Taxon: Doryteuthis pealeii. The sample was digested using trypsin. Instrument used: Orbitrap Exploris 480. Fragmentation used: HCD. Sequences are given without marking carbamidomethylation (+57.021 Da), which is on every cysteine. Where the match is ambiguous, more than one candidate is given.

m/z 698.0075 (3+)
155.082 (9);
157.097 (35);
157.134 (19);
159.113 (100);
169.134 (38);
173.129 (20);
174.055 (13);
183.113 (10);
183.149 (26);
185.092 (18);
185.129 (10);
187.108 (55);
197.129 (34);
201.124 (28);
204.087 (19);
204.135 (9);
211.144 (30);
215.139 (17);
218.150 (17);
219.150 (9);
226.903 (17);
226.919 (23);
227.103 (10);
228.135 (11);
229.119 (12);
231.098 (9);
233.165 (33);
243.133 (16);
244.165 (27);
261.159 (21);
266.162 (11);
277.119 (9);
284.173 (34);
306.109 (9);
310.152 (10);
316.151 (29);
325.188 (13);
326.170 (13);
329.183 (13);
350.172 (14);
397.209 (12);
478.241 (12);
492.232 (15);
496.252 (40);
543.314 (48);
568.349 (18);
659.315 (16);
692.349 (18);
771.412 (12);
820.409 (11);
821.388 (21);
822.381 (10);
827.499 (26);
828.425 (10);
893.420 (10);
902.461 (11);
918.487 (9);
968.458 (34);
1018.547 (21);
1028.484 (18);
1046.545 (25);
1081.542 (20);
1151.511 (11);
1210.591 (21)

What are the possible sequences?
1. VGAENFPLIEQ[Deamidated]AYYPN[Deamidated]HK | 95%

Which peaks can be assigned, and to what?
  496.252 y4
  157.097 b2
  968.458 y16^2
  284.173 y2
  659.315 y5
  478.241 y4-18
  266.162 y2-18
  1151.511 y9
  228.135 b3
  893.420 y7
  822.381 y6
  828.425 b8